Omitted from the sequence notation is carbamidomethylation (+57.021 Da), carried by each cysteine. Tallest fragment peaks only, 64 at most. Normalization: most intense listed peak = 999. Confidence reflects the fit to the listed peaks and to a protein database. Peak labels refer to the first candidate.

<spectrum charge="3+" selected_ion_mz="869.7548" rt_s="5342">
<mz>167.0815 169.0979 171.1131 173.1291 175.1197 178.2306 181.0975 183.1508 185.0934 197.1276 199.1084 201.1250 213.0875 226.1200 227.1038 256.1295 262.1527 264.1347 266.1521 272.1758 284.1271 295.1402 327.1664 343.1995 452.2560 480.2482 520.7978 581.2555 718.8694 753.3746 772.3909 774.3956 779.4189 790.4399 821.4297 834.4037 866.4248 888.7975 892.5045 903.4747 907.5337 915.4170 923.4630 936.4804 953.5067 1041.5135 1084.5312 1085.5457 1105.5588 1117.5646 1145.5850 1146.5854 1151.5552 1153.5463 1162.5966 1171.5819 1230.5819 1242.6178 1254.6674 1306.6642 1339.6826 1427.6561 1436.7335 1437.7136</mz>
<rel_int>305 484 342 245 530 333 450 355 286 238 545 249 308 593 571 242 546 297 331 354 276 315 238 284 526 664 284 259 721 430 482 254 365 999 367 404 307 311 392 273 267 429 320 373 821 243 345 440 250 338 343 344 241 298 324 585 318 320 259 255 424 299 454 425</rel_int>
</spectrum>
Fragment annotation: y8 = 790.4399 | y9 = 953.5067 | y14++ = 718.8694 | internal PEGPV = 480.2482 | y11 = 1171.5819 | y1 = 175.1197 | y14 = 1436.7335 | y15-H3PO4++ = 753.3746 | y13 = 1339.6826 | y9-NH3 = 936.4804 | b7 = 779.4189 | a2 = 272.1758 | y10 = 1084.5312 | internal PPA = 266.1521 | y12 = 1242.6178 | y11-H2O = 1153.5463 | internal PEG = 284.1271 | y22-H3PO4++ = 1105.5588 | internal PAS = 256.1295
Sequence: WLPEGPVPQS(+79.97)PPASMYGSTGSLIR
Assignment confidence: fairly confident, 90%
Calculated monoisotopic mass: 2606.2240 Da
Cleavages seen: 9 of 23
Protein match: PH and SEC7 domain-containing protein 1 (Psd, Q5DTT2)
Taxon: Mus musculus
Measured neutral mass: 2606.243 Da
Residues whose order the peaks leave open: W1-V7, P8-S10, G17-I23

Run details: This one is from Mus musculus. The sample: strain: C57; material: sensorimotor cortex homogenate; treatment: monomeric alpha-synuclein (control); time: 3 months post-injection; extract: phosphopeptide enrichment (PolyMAC). Digestion: trypsin. How were the spectra acquired? On Orbitrap Fusion Lumos, using HCD.